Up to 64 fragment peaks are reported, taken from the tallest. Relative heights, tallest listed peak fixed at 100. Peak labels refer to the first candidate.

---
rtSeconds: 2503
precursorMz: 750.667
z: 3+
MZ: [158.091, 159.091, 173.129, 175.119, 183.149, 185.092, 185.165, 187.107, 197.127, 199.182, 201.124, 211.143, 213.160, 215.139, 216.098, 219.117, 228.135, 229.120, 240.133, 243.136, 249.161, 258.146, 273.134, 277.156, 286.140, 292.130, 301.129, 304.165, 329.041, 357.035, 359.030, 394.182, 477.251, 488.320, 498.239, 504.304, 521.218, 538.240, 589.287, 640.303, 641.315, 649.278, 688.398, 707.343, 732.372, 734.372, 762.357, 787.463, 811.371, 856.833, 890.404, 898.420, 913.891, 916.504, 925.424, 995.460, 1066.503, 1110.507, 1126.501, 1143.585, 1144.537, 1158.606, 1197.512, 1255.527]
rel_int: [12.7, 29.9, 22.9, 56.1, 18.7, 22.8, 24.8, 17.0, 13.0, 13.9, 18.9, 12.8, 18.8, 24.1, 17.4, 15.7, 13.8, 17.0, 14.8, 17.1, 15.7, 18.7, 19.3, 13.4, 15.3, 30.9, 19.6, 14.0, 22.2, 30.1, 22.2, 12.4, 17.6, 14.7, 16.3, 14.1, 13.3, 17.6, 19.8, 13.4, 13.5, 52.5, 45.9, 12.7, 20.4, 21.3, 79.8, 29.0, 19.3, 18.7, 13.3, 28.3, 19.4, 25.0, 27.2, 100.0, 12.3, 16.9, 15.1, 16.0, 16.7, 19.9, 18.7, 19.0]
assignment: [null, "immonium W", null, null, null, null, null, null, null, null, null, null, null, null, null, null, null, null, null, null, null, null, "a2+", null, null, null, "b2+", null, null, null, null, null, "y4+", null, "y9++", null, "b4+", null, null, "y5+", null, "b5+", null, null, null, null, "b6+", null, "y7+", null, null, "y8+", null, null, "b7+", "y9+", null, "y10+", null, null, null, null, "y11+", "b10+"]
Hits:
1. HYGYQLYQSDPSGNYSGWK (99%)
Mods: none | Elemental formula: C103H136N26O32 | Precursor neutral mass: 2248.979 Da | Residues the ladder does not order: H1-Y2, G3-Y4, G13-N14, S16-K19

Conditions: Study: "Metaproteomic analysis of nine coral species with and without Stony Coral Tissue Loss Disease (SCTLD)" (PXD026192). Sample details: organism: Meandrina meandrites; material: coral nubbin (tissue with skeleton). Enzymatic digestion was performed using trypsin. Spectra from Orbitrap Fusion Lumos.